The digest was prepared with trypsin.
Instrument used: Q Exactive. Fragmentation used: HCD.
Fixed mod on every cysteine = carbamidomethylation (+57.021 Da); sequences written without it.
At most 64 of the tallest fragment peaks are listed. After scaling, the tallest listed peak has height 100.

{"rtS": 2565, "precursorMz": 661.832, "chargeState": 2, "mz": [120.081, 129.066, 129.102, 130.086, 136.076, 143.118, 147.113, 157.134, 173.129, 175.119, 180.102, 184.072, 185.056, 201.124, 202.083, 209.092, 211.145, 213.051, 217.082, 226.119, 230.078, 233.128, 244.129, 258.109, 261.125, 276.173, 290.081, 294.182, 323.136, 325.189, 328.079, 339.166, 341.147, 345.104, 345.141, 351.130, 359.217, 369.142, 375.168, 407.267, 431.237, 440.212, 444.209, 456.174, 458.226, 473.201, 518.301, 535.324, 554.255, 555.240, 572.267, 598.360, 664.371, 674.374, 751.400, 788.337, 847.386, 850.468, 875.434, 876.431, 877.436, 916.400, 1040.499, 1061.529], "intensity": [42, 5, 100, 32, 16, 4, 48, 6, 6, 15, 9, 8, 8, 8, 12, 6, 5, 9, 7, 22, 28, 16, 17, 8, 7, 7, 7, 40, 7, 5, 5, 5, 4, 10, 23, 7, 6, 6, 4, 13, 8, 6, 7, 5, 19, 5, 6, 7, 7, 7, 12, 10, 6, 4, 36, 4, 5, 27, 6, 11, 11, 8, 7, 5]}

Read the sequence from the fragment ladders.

The precursor at m/z 661.832 with charge 2+ has a neutral mass of 1321.649 Da.

y series (read from the C-terminus; start 19.018, water plus a proton):
y1 147.113: +128.095 = K
y2 294.182: +147.069 = F
y3 407.267: +113.085 = L/I
y4 535.324: +128.057 = Q
y5 664.371: +129.047 = E
y6 751.400: +87.029 = S
y7 850.468: +99.068 = V
Intact peptide (MH+) less the final y ion: 472.19 = an open gap

b ions, from the N-terminus, starting at a proton (1.007):
b2 230.078: +229.071 = maybe D + N; order not shown
b3 345.104: +115.026 = D
b4 473.201: +128.097 = K
b5 572.267: +99.066 = V
b7 788.337: +216.070 = maybe D + T, or E + S; order not shown
b8 916.400: +128.063 = Q
What remains between the final b ion and the whole peptide (MH+, less water)? 388.25 = an open gap

What the steps support is [gap 229.071]DKVSEQLFK; they leave the rest open. Read L as L or I.

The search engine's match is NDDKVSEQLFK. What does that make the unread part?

- ND: calculated 229.070, observed 229.071
Whole peptide: calculated 1321.651 Da, measured 1321.649.

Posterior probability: 99%
Peak assignments:
- y1, 147.113
- y2, 294.182
- y3, 407.267
- y4, 535.324
- y5, 664.371
- y6, 751.400
- y7, 850.468
- b2, 230.078
- b3, 345.104
- b4, 473.201
- b5, 572.267
- b7, 788.337
- b8, 916.400
- y1-H2O, 129.102
- y1-NH3, 130.086
- y2-H2O, 276.173
- y4-NH3, 518.301
- b2-NH3, 213.051
- b3-NH3, 328.079
- b4-NH3, 456.174
- b5-H2O, 554.255
- b5-NH3, 555.240
- a2, 202.083
- internal SE, 217.082
- internal DK, 244.129
- internal EQ, 258.109
- internal SEQ, 345.141
- internal VSEQ, 444.209
- internal DDKV, 458.226
- Imm-F, 120.081